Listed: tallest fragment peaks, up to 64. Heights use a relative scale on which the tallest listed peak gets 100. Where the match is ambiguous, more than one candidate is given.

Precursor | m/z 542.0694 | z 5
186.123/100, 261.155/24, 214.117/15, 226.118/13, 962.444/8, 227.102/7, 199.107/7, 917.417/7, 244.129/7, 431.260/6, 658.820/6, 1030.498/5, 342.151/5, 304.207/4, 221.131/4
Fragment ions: {"261.155": "y2", "431.260": "y4", "962.444": "y8", "658.820": "y11^2+", "214.117": "b2", "244.129": "y2-17", "186.123": "a2", "199.107": "internal-PE-28", "227.102": "internal-PE", "342.151": "internal-FGH"}
Best match: NVGSQFGHFVGIFPEKC(cam)SFHGIKN (60%)
Neutral mass: 2705.311 Da

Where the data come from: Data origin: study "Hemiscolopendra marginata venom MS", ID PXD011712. This one is from Hemiscolopendra marginata. Proteomic characterisation of whole venom from two individual centipedes (Hemiscolopendra marginata). Each venom was trypsin-digested, spiked with E. coli protein standards and run in technical triplicate for label-free quantification. The sample: material: whole venom; treatment: spiked with E. coli protein standards. The sample was digested using trypsin. Instrument of acquisition: Q Exactive.